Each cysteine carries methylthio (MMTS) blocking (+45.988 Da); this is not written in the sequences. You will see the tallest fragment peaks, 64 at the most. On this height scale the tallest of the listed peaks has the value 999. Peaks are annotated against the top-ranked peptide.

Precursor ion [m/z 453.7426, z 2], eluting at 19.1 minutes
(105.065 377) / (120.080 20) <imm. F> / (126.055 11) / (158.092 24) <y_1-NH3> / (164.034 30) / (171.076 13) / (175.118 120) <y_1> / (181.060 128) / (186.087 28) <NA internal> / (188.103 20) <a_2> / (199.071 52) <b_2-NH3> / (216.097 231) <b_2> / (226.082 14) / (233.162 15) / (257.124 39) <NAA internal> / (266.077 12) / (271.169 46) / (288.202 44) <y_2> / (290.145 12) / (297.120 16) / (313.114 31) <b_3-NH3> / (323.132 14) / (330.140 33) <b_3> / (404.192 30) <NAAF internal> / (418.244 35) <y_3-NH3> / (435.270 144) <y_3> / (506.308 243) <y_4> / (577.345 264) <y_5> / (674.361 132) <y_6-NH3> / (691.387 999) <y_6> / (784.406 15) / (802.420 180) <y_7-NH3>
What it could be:
1) SQNAAFIR: 0.99
Modified residues: none | Chemical formula: C39H63N13O12 | Calculated monoisotopic mass: 905.4719 Da | Intensity explained: 79% | Backbone bonds with an ion: 6 of 7 | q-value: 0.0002 | Neutral mass: 905.471 Da

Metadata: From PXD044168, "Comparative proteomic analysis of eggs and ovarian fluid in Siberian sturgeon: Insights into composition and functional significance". Sample species: Acipenser baerii. The digesting enzyme was trypsin. Mass spectrometer: Orbitrap Exploris 480.